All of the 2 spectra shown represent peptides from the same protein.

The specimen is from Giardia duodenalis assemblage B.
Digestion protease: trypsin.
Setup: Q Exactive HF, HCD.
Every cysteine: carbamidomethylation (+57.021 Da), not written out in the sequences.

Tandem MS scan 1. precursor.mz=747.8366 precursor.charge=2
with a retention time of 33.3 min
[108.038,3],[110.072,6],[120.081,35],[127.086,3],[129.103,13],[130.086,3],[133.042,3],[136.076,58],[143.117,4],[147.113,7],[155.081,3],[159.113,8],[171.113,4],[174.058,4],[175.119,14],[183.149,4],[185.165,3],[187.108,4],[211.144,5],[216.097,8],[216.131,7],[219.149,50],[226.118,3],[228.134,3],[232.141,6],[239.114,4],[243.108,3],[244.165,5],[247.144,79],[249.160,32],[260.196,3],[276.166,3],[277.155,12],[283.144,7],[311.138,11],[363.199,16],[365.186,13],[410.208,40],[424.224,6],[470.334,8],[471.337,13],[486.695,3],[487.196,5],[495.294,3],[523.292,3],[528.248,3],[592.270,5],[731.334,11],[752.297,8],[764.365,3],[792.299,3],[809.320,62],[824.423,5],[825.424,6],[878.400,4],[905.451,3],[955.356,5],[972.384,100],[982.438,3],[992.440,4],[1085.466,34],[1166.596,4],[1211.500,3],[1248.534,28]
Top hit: VFYIYGCNDSTR (very strong)
Explained peaks: 120.081: F immonium | 133.042: C(cam) immonium | 136.076: Y immonium | 175.119: y1 | 219.149: a2 | 247.144: b2 | 249.160: int YI-28 | 276.166: y2 | 277.155: int YI | 283.144: int FY-28 | 311.138: int FY | 363.199: y3 | 410.208: b3 | 424.224: int FYI | 486.695: y8^2 | 495.294: a4 | 523.292: b4 | 592.270: y5 | 752.297: y6 | 792.299: y7-17 | 809.320: y7 | 955.356: y8-17 | 972.384: y8 | 1085.466: y9 | 1248.534: y10

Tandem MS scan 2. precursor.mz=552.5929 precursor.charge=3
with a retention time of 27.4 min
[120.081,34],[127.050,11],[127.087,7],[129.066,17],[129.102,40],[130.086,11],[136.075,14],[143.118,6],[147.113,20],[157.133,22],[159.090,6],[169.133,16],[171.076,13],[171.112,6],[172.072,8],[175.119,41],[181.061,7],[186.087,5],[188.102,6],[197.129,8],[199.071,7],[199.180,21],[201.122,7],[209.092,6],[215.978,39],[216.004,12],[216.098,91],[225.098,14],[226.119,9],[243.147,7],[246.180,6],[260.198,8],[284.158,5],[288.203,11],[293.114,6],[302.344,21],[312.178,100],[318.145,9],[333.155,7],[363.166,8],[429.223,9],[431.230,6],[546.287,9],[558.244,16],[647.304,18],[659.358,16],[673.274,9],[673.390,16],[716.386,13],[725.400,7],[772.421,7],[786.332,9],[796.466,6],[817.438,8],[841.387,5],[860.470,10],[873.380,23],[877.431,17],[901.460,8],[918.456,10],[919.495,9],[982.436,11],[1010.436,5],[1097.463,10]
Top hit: TNFPVSHSLDMDHR (very strong)
Explained peaks: 120.081: F immonium | 175.119: y1 | 188.102: a2 | 199.071: b2-17 | 216.098: b2 | 284.158: int PVS | 312.178: y2 | 363.166: b3 | 431.230: int FPVS | 558.244: y4 | 647.304: y11^2 | 673.274: y5 | 873.380: y7 | 1010.436: y8

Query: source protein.
Flagella associated protein (QR46_4140, A0A132NPD3).

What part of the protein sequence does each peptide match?
TNFPVSHSLDMDHR (35-48), VFYIYGCNDSTR (257-268).

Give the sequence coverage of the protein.
26 of 657 amino acid residues (4%).